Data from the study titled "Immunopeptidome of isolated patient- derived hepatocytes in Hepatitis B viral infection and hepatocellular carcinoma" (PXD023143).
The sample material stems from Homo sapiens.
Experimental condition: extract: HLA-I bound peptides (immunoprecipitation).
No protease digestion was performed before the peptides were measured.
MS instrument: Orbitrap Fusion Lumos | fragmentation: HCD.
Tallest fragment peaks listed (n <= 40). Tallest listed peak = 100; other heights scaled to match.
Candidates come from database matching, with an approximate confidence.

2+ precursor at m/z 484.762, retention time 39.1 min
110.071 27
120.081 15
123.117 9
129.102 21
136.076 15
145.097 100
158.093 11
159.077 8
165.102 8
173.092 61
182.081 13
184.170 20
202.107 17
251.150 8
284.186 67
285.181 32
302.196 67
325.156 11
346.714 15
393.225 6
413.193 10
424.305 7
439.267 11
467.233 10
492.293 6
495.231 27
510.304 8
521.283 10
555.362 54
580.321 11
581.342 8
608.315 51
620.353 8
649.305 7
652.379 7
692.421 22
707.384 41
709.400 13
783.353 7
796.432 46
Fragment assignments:
y_4 439.267
y_5 +A 510.304
y_6 +A 581.342
y_7 +A 652.379
y_8 +G 709.400
y_9 +S 796.432
b_2 +TA 173.092
b_8-H2O 649.305
b_8-H2O 2+ 325.156
a_2 145.097
internal AAHL 393.225
immonium H 110.071
Peptide candidates:
#1 TASGAAAHLVA - confident, 99%
Formula: C41H69N13O14
Theoretical neutral mass: 967.5087 Da
Bond coverage: 6 of 10
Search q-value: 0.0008
Protein: Transmembrane reductase CYB561D2 (CYB561D2, O14569)
Residues: 17-27
Neutral mass: 967.509 Da